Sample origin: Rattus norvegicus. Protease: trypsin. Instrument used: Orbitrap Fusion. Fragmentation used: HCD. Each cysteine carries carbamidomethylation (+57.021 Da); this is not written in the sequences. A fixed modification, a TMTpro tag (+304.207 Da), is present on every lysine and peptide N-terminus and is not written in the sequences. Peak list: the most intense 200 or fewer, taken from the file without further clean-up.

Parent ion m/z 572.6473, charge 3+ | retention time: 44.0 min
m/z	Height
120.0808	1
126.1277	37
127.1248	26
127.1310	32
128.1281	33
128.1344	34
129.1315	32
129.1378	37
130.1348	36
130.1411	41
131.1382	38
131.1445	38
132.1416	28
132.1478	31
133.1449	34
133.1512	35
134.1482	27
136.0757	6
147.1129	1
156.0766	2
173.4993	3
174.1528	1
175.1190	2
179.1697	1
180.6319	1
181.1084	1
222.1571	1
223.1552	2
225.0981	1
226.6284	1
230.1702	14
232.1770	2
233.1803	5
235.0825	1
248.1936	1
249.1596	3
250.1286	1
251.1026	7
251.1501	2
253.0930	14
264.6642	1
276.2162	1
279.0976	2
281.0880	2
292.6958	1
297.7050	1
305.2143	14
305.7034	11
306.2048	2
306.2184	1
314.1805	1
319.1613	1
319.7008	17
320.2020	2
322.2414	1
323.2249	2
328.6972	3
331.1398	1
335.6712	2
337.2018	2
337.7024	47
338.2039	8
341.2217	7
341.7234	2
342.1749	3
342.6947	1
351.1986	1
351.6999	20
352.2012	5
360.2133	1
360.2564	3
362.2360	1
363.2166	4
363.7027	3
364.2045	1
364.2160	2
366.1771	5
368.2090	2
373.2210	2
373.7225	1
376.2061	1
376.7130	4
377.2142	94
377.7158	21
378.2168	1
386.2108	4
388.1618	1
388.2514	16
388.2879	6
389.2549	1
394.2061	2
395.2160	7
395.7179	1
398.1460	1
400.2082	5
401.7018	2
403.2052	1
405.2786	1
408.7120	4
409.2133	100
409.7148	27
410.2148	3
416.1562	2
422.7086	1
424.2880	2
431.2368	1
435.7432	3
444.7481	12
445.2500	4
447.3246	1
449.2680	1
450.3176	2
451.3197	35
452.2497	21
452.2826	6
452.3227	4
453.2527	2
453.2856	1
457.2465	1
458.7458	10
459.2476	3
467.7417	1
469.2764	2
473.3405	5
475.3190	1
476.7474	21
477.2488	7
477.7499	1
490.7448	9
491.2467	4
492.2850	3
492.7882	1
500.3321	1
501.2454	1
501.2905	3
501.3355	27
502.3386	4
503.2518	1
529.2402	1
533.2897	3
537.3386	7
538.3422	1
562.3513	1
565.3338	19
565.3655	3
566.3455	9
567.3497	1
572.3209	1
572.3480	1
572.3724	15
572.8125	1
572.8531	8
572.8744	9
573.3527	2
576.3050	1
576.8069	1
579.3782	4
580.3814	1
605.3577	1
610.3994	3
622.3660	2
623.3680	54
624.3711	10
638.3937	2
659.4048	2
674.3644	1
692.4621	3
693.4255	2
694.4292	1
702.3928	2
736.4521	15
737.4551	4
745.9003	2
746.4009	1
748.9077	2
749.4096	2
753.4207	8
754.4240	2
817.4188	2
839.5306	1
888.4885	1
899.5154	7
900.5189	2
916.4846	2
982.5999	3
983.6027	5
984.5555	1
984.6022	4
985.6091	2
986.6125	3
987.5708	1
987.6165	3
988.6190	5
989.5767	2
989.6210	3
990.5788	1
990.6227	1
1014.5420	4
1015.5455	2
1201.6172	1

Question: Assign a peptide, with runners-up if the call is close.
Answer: M[Oxidation]LHDYIGDK (confident)

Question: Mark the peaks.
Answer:
* 451.3197 = y1
* 566.3455 = y2
* 623.3680 = y3
* 736.4521 = y4
* 899.5154 = y5
* 1014.5420 = y6
* 576.3050 = y7++
* 452.2497 = b1
* 565.3338 = b2
* 702.3928 = b3
* 351.6999 = b3++
* 817.4188 = b4
* 409.2133 = b4++
* 490.7448 = b5++
* 605.3577 = y3-H2O
* 360.2133 = y4-NH3++
* 501.3355 = b2-CH4SO
* 638.3937 = b3-CH4SO
* 342.6947 = b3-H2O++
* 753.4207 = b4-CH4SO
* 400.2082 = b4-H2O++
* 916.4846 = b5-CH4SO
* 1201.6172 = b8-CH4SO
* 537.3386 = a2
* 366.1771 = internal LHD
* 416.1562 = internal HDY
* 529.2402 = internal LHDY
* 136.0757 = immonium Y
* 305.2143 = whole tag
* 126.1277 = reporter
* 127.1248 = reporter
* 127.1310 = reporter
* 128.1281 = reporter
* 128.1344 = reporter
* 129.1315 = reporter
* 129.1378 = reporter
* 130.1348 = reporter
* 130.1411 = reporter
* 131.1382 = reporter
* 131.1445 = reporter
* 132.1416 = reporter
* 132.1478 = reporter
* 133.1449 = reporter
* 133.1512 = reporter
* 134.1482 = reporter
* 306.2184 = whole tag M+1
* 352.2012 = b3++ M+1
* 409.7148 = b4++ M+1
* 410.2148 = b4++ M+2
* 452.3227 = y1 M+1
* 453.2527 = b1 M+1
* 491.2467 = b5++ M+1
* 502.3386 = b2-CH4SO M+1
* 538.3422 = a2 M+1
* 567.3497 = y2 M+1
* 576.8069 = y7++ M+1
* 624.3711 = y3 M+1
* 737.4551 = y4 M+1
* 754.4240 = b4-CH4SO M+1
* 900.5189 = y5 M+1
* 1015.5455 = y6 M+1

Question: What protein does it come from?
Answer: Aminopeptidase (Npepps, F1M9V7), residues 448 to 456.

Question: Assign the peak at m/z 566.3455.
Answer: The ion y2 accounts for m/z 566.3455: the last 2 residues (DK), charge 1+.

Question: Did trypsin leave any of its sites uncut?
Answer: Missed sites: 0.